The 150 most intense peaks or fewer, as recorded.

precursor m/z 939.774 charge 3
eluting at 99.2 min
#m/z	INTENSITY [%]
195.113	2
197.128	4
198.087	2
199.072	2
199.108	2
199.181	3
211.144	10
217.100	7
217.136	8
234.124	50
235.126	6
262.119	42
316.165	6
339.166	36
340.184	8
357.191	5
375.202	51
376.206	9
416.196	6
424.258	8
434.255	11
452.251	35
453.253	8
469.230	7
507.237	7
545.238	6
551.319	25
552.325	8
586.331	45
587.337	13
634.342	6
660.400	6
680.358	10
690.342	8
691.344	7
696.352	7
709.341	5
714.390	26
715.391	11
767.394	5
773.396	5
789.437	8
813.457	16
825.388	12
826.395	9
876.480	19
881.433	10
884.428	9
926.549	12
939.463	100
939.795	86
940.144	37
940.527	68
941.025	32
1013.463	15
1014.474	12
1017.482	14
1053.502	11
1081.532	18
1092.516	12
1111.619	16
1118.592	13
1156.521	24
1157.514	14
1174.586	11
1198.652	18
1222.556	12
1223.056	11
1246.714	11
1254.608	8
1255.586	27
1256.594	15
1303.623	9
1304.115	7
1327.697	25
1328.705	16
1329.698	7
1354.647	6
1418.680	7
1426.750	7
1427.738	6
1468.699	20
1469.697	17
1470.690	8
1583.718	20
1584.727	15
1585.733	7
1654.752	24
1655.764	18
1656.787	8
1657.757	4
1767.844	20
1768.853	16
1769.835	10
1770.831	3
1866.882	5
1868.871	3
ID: NFIMEGGAMVLADGGVVCIDEFDKMR, high
Chemical formula: C121H193N31O38S4 | Calculated mass: 2816.3006 Da | Explained intensity: 31% | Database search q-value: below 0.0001 | Protein: DNA replication licensing factor MCM5 (Mcm5, P49718) | Position in protein: 426-451 | Precursor neutral mass: 2816.300 Da
Assignments:
434.255 → y3
696.352 → y5
825.388 → y6
1053.502 → y8
1156.521 → y9
1255.586 → y10
1354.647 → y11
1468.699 → y13
1583.718 → y14
1654.752 → y15
1767.844 → y16
884.428 → y16^2
1866.882 → y17
262.119 → b2
375.202 → b3
357.191 → b3-H2O
234.124 → a2
235.126 → a2+i
376.206 → b3+i
826.395 → y6+i
1256.594 → y10+i
1469.697 → y13+i
1470.690 → y13+2i
1584.727 → y14+i
1585.733 → y14+2i
1655.764 → y15+i
1768.853 → y16+i

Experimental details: Taxonomy: Mus musculus. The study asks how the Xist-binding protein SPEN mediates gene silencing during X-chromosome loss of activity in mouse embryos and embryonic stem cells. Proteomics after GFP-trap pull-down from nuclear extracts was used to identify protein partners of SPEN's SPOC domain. Peptides were produced with trypsin as the protease. The measurements used Q Exactive HF-X as the mass spectrometer and HCD for fragmentation.